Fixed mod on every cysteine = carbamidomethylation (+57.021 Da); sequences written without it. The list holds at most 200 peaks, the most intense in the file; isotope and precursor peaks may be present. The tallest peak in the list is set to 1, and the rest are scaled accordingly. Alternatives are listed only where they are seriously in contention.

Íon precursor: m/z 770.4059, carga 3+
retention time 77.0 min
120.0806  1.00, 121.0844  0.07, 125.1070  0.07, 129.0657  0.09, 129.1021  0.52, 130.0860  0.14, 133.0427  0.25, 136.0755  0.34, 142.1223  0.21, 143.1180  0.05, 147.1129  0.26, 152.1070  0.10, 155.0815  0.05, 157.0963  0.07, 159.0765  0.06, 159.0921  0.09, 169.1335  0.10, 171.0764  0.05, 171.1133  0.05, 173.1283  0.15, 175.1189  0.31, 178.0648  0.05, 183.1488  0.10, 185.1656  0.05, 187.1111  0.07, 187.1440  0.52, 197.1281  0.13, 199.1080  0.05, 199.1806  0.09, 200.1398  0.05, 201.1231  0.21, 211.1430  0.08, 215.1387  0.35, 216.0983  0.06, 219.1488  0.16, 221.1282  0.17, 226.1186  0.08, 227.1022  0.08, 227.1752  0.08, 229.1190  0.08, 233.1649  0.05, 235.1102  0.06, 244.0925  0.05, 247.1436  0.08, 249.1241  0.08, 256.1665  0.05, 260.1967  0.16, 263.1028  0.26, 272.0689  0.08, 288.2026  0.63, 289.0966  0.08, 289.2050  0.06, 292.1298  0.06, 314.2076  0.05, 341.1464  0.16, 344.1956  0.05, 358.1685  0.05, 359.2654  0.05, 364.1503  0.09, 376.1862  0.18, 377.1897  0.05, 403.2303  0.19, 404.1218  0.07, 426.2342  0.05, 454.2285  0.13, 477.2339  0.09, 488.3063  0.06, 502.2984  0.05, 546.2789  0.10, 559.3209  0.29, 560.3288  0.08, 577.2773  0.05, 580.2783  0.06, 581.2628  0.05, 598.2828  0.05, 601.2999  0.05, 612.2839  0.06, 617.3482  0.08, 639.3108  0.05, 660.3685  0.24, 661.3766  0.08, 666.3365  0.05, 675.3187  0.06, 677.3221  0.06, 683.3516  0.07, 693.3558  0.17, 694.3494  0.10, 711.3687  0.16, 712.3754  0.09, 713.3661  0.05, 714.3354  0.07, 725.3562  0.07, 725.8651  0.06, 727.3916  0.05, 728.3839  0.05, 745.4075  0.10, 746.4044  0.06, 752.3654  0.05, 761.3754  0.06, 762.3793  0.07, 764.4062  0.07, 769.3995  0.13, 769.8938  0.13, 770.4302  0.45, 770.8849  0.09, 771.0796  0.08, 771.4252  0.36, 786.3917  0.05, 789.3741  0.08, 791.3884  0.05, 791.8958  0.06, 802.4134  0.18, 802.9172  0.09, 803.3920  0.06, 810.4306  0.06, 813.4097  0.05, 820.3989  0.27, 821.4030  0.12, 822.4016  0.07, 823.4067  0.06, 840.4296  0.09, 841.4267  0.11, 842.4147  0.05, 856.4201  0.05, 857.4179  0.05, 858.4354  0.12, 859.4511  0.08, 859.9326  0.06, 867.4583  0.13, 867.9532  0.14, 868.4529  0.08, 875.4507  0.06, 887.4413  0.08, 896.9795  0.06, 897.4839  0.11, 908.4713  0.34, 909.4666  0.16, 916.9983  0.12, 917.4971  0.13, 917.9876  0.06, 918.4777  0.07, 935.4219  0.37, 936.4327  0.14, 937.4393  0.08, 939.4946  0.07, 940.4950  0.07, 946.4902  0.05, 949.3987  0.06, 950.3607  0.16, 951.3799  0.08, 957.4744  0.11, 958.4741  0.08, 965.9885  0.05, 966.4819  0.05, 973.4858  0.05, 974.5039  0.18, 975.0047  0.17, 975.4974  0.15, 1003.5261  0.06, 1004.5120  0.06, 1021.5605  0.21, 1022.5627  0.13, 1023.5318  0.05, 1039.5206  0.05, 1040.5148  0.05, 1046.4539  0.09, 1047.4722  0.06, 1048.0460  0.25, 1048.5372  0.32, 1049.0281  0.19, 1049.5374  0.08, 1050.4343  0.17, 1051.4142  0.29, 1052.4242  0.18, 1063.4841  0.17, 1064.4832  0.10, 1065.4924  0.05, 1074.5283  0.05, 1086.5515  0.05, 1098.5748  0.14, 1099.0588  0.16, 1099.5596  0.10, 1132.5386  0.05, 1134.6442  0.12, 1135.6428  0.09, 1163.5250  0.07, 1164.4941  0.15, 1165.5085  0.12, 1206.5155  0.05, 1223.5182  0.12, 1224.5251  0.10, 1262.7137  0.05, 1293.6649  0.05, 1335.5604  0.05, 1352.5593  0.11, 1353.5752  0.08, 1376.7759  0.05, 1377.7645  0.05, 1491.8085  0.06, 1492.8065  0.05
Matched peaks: imm F = 120.0806 | imm F isotope = 121.0844 | y1-18 = 129.1021 | y1-17 = 130.0860 | imm Y = 136.0755 | y1 = 147.1129 | a2 = 187.1440 | b2-18 = 197.1281 | b2 = 215.1387 | y2 = 260.1967 | b3-18 = 344.1956 | y3 = 359.2654 | internal TFD = 364.1503 | b4 = 477.2339 | y4 = 488.3063 | y5 = 617.3482 | y6-18 = 727.3916 | y6-17 = 728.3839 | y6 = 745.4075 | y6 isotope = 746.4044 | precursor-18^3 = 764.4062 | y13^2 = 810.4306 | y14^2 = 867.4583 | y14^2 isotope = 867.9532 | y14^2 2nd isotope = 868.4529 | y7 = 908.4713 | y7 isotope = 909.4666 | y15^2 = 916.9983 | y15^2 isotope = 917.4971 | y16-17^2 = 965.9885 | y16-17^2 isotope = 966.4819 | y16^2 = 974.5039 | y16^2 isotope = 975.0047 | y8 = 1021.5605 | y8 isotope = 1022.5627 | y17-17^2 = 1039.5206 | b9 = 1047.4722 | y17^2 = 1048.0460 | y18^2 = 1098.5748 | y9 = 1134.6442 | y9 isotope = 1135.6428 | y11 = 1376.7759 | y12 = 1491.8085 | y12 isotope = 1492.8065
Peptide call: LTFDVNQDNKLLYQEEVLK
Confidence: 0.99
PTMs: none; Elemental formula: C104H165N25O34; Species: Dicentrarchus labrax

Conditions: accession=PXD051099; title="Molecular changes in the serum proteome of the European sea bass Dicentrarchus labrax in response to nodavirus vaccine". The sample comes from Dicentrarchus labrax. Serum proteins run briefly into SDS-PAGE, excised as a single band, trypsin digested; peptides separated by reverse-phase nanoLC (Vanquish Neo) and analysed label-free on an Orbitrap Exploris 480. Recorded for this sample: material: blood serum. The protein sample was treated with trypsin for digestion. Run on Orbitrap Exploris 480.